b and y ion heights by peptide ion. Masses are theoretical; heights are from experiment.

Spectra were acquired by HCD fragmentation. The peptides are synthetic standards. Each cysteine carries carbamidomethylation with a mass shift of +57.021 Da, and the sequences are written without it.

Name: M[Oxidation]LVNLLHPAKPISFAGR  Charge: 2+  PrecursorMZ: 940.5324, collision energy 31
[1293.74]=16 y12, [1180.66]=39 y11, [1043.60]=100 y10, [946.55]=4 y9, [837.47]=12 b7, [810.47]=8 y15++, [760.94]=5 y14++, [747.41]=26 y7, [703.92]=5 y13++, [700.41]=5 b6
[590.83]=7 y11++, [587.32]=17 b5, [360.20]=9 b3, [261.13]=7 b2

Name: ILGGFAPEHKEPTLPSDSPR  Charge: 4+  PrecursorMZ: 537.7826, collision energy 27
[1377.72]=2 b13, [969.50]=4 y9, [961.47]=8 y18++, [904.45]=3 y16++, [830.92]=4 y15++, [795.40]=46 y14++, [771.40]=7 y7, [745.90]=3 b14++, [689.36]=22 b13++, [682.35]=4 y12++
[679.01]=21 y19+++, [658.32]=100 y6, [641.32]=94 y18+++, [622.31]=9 y17+++, [561.26]=24 y5, [554.28]=7 y15+++, [530.60]=10 y14+++, [485.25]=3 y9++, [474.23]=8 y4, [386.20]=3 y7++
[359.20]=13 y3, [329.66]=100 y6++, [227.18]=28 b2, [175.12]=2 y1

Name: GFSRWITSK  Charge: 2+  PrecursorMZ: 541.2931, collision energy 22
[935.47]=100 b8, [877.49]=16 y7, [848.44]=85 b7, [747.39]=79 b6, [335.19]=86 y3, [234.14]=88 y2, [147.11]=48 y1

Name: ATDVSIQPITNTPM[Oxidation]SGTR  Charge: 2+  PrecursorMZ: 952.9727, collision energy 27
[1518.76]=8 y14, [1318.64]=27 y12, [1190.58]=100 y11, [1093.53]=8 y10, [980.45]=16 y9, [765.36]=7 y7, [715.36]=5 b7, [664.31]=12 y6, [659.82]=7 y12++, [595.80]=7 y11++
[587.30]=5 b6, [474.22]=9 b5, [387.19]=9 b4, [288.12]=11 b3

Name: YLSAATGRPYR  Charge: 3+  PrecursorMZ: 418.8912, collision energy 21
[648.36]=1 y5, [546.30]=15 y10++, [489.76]=100 y9++, [446.24]=4 y8++, [435.24]=1 y3, [410.72]=2 y7++, [410.72]=2 b8++, [375.21]=1 y6++, [364.19]=1 b3, [324.68]=1 y5++
[277.15]=6 b2, [175.12]=1 y1

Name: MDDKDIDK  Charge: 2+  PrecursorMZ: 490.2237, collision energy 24
[848.40]=100 y7, [833.33]=51 b7, [733.37]=77 y6, [718.31]=21 b6, [618.35]=21 y5, [605.22]=43 b5, [424.70]=49 y7++, [417.17]=12 b7++, [375.22]=40 y3, [367.19]=85 y6++
[362.10]=16 b3, [262.14]=18 y2, [247.07]=41 b2, [147.11]=81 y1

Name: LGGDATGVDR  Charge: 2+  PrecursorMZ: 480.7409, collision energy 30
[847.39]=100 y9, [790.37]=49 y8, [733.35]=13 y7, [618.32]=39 y6, [547.28]=40 y5, [446.24]=34 y4, [414.20]=4 b5, [389.21]=3 y3, [343.16]=13 b4, [290.15]=4 y2
[228.13]=9 b3, [175.12]=15 y1, [171.11]=35 b2

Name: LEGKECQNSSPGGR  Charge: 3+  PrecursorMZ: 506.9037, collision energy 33
[703.31]=49 y13++, [674.32]=19 y7, [638.79]=100 y12++, [560.28]=51 y6, [473.25]=40 y5, [386.21]=85 y4, [289.16]=23 y3, [243.13]=28 b2, [175.12]=26 y1